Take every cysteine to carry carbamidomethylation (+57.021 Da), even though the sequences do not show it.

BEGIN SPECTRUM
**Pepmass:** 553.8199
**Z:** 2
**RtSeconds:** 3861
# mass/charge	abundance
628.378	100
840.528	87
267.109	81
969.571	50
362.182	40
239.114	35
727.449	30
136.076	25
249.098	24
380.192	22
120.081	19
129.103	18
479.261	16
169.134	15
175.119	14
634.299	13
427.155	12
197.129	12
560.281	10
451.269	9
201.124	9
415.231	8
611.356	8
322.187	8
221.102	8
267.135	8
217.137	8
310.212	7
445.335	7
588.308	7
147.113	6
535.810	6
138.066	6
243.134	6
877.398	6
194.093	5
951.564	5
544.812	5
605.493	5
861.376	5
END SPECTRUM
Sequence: HELVPVLGSR - leaning, 70%; alternatively HEIVPKDIR - doubtful, 25%
Another sequence also explains some of the peaks.
Measured neutral mass: 1105.625 Da
What each peak is (first sequence):
628.38  y6
840.53  y8
267.11  b2
969.57  y9
362.18  b3-H2O
239.11  a2
727.45  y7
249.10  b2-H2O
380.19  b3
479.26  b4
169.13  internal VP-CO
175.12  y1
197.13  internal VP
451.27  a4
415.23  y4-NH3
611.36  y6-NH3
310.21  internal LVP
243.13  internal EL
951.56  y9-H2O
544.81  prec-H2O++

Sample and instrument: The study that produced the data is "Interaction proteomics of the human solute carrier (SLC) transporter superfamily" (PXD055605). Sample origin: Homo sapiens. Proteolysis was carried out with trypsin. The measurements used Q Exactive as the mass spectrometer and HCD for fragmentation.